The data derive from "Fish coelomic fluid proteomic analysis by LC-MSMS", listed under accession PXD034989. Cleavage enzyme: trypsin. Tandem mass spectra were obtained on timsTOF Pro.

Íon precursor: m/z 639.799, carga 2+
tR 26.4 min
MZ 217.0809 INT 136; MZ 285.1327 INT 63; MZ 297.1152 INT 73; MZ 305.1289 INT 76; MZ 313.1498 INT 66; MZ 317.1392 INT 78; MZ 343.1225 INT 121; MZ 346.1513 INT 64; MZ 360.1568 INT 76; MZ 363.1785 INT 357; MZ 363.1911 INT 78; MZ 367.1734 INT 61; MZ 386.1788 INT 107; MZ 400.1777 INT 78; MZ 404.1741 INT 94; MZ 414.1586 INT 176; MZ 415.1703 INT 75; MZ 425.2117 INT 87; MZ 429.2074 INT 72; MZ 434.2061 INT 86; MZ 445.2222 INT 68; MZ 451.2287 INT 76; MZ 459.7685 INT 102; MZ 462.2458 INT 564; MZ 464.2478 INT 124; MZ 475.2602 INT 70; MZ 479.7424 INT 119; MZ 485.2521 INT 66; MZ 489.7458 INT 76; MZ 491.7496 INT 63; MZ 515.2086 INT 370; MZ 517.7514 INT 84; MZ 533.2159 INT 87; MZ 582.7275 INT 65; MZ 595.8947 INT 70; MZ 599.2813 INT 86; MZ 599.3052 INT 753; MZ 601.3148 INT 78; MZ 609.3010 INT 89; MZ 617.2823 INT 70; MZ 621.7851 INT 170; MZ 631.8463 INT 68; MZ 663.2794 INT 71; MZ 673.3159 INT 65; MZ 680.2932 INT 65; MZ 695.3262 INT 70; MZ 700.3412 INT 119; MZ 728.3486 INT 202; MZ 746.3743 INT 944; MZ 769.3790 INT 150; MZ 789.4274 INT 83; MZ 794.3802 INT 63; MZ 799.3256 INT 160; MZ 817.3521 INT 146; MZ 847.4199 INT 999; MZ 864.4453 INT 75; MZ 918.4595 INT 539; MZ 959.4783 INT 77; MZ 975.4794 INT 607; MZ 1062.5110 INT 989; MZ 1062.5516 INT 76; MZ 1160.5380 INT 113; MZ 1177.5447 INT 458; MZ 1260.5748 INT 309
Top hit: TDSGATFHVGMR [99%]
Modifications: none
Theoretical neutral mass: 1277.5823 Da
Cleavages seen: 9 of 11
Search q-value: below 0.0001
Observed mass: 1277.583 Da
Stretches of unproven order: G10-R12
Identified fragments:
mz,ion
217.0809,b2
285.1327,internal FH
343.1225,b4-H2O
346.1513,y3-NH3
363.1785,y3
386.1788,internal TFH
414.1586,b5-H2O
445.2222,y4-NH3
462.2458,y4
485.2521,internal TFHV
515.2086,b6-H2O
533.2159,b6
599.3052,y5
680.2932,b7
746.3743,y6
799.3256,b8-H2O
817.3521,b8
847.4199,y7
918.4595,y8
975.4794,y9
1062.5110,y10
1177.5447,y11